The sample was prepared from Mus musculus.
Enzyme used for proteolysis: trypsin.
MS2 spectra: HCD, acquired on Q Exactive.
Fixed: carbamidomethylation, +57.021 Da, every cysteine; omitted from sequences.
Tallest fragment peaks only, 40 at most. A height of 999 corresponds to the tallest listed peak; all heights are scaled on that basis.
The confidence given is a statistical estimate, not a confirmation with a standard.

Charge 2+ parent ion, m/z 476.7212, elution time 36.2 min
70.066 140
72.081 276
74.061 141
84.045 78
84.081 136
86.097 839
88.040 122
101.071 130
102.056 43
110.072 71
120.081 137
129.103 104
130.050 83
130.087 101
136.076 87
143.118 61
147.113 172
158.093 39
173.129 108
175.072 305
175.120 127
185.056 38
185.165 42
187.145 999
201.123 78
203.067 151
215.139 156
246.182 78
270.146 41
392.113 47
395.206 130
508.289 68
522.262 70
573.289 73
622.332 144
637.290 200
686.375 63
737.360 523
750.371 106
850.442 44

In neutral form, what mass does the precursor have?
In daltons, 951.428, from (m/z − 1.00728) × 2.

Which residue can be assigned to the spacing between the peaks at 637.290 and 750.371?
Gap: 113.081 | Match: leucine or isoleucine (L/I) | Residue mass: 113.084

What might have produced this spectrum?
DSLDM[Oxidation]EVK
Reliability: firm

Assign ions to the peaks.
86.097 = imm L/I, 175.072 = a(2), 72.081 = imm V, 637.290 = y(5), 147.113 = y(1), 203.067 = b(2), 84.081 = imm K-NH3, 88.040 = a(1), 750.371 = y(6), 129.103 = y(1)-H2O, 130.087 = y(1)-NH3, 246.182 = y(2), 84.045 = imm E-H2O, 573.289 = y(5)-CH4SO, 522.262 = y(4), 686.375 = y(6)-CH4SO, 392.113 = DM[Oxidation]E internal, 102.056 = imm E, 185.056 = b(2)-H2O
Further peaks fit a co-eluting peptide: TLDNLGYR, charge 2, m/z 476.25; its peaks: 175.120 = y(1), 215.139 = b(2), 395.206 = y(3), 508.289 = y(4), 622.332 = y(5), 737.360 = y(6), 850.442 = y(7)